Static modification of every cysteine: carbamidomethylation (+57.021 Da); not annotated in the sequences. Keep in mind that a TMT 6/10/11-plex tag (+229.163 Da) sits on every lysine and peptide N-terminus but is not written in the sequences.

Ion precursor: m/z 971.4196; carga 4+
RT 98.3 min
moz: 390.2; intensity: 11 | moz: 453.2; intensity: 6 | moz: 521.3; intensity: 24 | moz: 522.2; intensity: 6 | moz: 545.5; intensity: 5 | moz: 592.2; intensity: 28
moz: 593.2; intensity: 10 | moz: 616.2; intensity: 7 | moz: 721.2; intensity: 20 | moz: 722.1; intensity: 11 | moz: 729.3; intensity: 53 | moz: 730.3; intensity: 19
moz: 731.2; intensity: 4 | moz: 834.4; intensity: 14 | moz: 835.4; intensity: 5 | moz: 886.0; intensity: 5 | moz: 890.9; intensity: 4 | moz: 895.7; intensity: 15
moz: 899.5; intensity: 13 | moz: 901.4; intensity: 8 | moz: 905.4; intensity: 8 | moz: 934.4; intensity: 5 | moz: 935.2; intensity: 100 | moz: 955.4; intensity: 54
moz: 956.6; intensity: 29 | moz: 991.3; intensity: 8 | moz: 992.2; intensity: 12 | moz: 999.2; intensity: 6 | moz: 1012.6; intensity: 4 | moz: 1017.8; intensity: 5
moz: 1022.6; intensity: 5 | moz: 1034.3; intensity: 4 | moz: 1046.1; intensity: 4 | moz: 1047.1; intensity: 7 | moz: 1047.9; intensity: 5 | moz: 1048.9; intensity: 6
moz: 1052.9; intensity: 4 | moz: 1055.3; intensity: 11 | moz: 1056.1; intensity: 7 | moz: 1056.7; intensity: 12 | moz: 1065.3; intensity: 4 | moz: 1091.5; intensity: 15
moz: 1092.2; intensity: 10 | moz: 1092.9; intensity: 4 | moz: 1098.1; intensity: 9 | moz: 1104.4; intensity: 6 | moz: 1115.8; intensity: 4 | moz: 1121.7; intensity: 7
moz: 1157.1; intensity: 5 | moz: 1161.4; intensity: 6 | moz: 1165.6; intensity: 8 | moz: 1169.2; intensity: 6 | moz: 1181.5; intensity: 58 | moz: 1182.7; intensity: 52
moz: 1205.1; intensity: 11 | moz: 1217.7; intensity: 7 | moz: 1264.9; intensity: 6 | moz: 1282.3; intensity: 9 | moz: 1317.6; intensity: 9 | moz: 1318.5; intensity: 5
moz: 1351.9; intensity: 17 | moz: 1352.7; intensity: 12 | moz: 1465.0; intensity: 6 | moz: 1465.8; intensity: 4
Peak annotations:
390.2 y3
521.3 y4
592.2 y5
721.2 y6
834.4 y7
905.4 y8
453.2 y8(2+)
1046.1 y17(2+)
616.2 b4
729.3 b5
955.4 b7
1181.5 b9
1351.9 y24(2+) or b23-H2O(2+)
522.2 y4 M+1
593.2 y5 M+1
722.1 y6 M+1
730.3 b5 M+1
835.4 y7 M+1
956.6 b7 M+1
1182.7 b9 M+1
Best hit: VTDALPEPEPPGAM[+15.9949]AAS[+79.9663]EDEEEEEEALEAMQSR
Reliability: 90%
Formula: C154[13C]4H250N38[15N]O68PS2 | Monoisotopic mass: 3881.6587 Da | Mass error: -2.4 ppm | Explained intensity: 52% | Bond coverage: 11 of 32 | Protein: Charged multivesicular body protein 3 (CHMP3, Q9Y3E7) | Residues: 184-216 | Measured neutral mass: 3881.649 Da | Residues whose order the peaks leave open: V1-A4, P6-E7, P8-E9, P10-A16, S17-E25, Q31-R33

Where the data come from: The sample is from Homo sapiens. The study examines how short (3 h) amino acid withdrawal remodels the phosphoproteome of cytosolic and nuclear fractions of HEK293T cells. Fractionated samples from fed and starved cells were combined by TMT labelling, enriched for phosphopeptides and split into high-pH fractions. Recorded for this sample: strain: HEK293T; material: cells; extract: phosphopeptide enrichment (Fe-NTA); fraction: 2. Digestion of the proteins employed trypsin. MS/MS on Orbitrap Fusion Lumos, fragmentation by CID. Expect fragment mass errors of up to 0.5 m/z.